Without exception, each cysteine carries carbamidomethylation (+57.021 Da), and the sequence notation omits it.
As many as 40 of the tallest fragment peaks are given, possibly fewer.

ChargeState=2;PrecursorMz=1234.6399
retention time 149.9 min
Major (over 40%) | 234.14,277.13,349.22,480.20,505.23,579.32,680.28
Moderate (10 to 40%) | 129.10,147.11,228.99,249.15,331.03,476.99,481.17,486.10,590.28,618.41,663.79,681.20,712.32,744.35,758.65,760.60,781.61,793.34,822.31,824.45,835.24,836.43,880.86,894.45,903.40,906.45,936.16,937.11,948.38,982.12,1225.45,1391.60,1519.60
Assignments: 147.11 y1+ +K, 234.14 y2+ +S, 349.22 y3+ +D, 480.20 y4+ +M, 579.32 y5+ +V, 680.28 y6+ +T, 793.34 y7+ +L, 906.45 y8+ +L, 1391.60 y12+, 760.60 y13++ +K, 982.12 y17++, 277.13 b2+ +YL, 505.23 b4+ +VE, 618.41 b5+ +L, 835.24 b7+ +GC, 948.38 b8+ +I, 781.61 b13++, 894.45 b15++ +LL, 129.10 y1-H2O+, 249.15 a2+, 590.28 a5+, 481.17 y4+ isotope, 681.20 y6+ isotope, 836.43 b7+ isotope
Ranking:
1. YLVELGCIKPLCDLLTVMDSK at M+1 (99%)
Formula: C109H183N25O33S3
Explained intensity: 73%
Bond coverage: 14 of 20
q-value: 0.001
Precursor neutral mass: 2467.265 Da (M+1 peak)

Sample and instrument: Digestion enzyme: trypsin. Fragment ions were generated by HCD. MS2 resolution: low (0.5 m/z tolerance).